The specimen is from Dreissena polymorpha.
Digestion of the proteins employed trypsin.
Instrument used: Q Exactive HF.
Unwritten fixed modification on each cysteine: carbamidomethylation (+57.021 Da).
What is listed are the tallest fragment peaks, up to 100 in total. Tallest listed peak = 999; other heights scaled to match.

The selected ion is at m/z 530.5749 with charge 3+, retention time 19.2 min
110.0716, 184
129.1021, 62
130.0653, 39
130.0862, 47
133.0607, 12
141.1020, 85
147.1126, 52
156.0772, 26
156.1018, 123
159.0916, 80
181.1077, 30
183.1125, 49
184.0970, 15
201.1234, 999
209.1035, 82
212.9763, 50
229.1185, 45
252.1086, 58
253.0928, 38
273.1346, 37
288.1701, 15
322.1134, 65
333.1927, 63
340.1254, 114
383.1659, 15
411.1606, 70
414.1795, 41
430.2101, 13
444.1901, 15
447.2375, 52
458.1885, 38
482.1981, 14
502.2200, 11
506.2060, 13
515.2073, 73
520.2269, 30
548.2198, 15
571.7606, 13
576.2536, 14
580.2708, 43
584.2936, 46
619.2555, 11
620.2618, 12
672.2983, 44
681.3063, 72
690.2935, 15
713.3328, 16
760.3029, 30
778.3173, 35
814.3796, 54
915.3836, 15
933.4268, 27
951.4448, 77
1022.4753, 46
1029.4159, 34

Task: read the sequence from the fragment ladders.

In neutral form, the 3+ precursor at m/z 530.5749 has a mass of 1588.703 Da.

y ladder (C-terminus first), start = water + proton (19.018):
y1 147.1126: +128.0948 = K
y2 333.1927: +186.0801 = W
y3 447.2375: +114.0448 = N
y4 584.2936: +137.0561 = H
y5 713.3328: +129.0392 = E
y6 814.3796: +101.0468 = T
y7 951.4448: +137.0652 = H
y8 1022.4753: +71.0305 = A
Whole peptide (MH+) minus the last y ion: 567.23 = a gap of unknown composition

That gives [gap 567.23]AHTEHNWK; these steps do not settle the rest.

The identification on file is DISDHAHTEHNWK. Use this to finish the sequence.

The gap of 567.23 is DISDH, calculated 567.229.
Its calculated mass is 1588.702 Da, and the precursor gives 1588.703.

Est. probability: 99%
Matched peaks: y1 (147.1126) | y2 (333.1927) | y3 (447.2375) | y4 (584.2936) | y5 (713.3328) | y6 (814.3796) | y7 (951.4448) | y8 (1022.4753) | y9++ (580.2708) | y11++ (681.3063) | b2 (229.1185) | y1-H2O (129.1021) | y1-NH3 (130.0862) | y3-NH3 (430.2101) | y7-H2O (933.4268) | y9-NH3++ (571.7606) | y11-H2O++ (672.2983) | b11-H2O++ (620.2618) | a2 (201.1234) | internal HA-CO (181.1077) | internal HA (209.1035) | internal HN (252.1086) | internal DH (253.0928) | internal SDH-H2O (322.1134) | internal SDH (340.1254) | internal SDHA (411.1606) | internal TEHN (482.1981) | H immonium (110.0716) | W immonium (159.0916)